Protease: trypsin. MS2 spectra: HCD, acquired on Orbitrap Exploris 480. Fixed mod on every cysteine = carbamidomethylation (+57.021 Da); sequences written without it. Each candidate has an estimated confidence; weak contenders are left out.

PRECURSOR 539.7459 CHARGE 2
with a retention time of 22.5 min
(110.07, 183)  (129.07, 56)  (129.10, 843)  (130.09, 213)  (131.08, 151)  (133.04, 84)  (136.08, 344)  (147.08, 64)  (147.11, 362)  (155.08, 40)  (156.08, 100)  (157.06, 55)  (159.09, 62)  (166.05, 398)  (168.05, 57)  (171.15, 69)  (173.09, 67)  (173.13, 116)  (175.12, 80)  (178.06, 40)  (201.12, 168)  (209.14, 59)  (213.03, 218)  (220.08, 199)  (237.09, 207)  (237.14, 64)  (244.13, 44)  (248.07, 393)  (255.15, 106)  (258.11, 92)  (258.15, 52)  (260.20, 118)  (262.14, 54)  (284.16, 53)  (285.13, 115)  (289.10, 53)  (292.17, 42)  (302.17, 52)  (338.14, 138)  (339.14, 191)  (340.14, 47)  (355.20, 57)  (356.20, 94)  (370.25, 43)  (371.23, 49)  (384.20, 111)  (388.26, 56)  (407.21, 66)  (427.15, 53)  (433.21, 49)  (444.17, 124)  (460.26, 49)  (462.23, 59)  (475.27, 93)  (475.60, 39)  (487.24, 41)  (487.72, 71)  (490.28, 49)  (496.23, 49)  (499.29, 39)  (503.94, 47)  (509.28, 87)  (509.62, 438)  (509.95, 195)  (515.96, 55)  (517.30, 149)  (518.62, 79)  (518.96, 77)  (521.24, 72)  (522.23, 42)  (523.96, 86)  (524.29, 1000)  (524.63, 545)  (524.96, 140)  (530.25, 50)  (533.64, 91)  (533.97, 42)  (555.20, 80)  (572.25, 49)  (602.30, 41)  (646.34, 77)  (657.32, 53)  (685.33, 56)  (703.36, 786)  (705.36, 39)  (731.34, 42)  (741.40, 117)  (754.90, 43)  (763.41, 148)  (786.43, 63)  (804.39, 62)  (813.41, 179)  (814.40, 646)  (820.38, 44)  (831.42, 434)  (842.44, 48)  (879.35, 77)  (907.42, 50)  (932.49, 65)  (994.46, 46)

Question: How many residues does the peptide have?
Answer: Peptide length = 9 residues.

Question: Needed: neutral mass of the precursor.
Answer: It is 1077.477 Da, since (m/z − 1.00728) × 2 gives that value.

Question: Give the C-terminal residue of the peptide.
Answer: Lysine, symbol K.

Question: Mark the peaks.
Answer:
y1-H2O: 129.10
y1-NH3: 130.09
imm(C(cam)): 133.04
y1: 147.11
a2: 220.08
b2: 248.07
y2: 260.20
y3-H2O: 370.25
y3-NH3: 371.23
y3: 388.26
y7-H2O^2: 407.21
y8-NH3^2: 487.72
y8^2: 496.23
y4-H2O: 499.29
y4: 517.30
y5: 646.34
y6: 703.36
y7-H2O: 813.41
y7-NH3: 814.40
y7: 831.42

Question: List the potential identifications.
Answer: {"SCQGEEQIK": "almost certain, 99%"}

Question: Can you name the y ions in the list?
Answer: y1, y2, y3, y4, y5, y6, y7 and y8.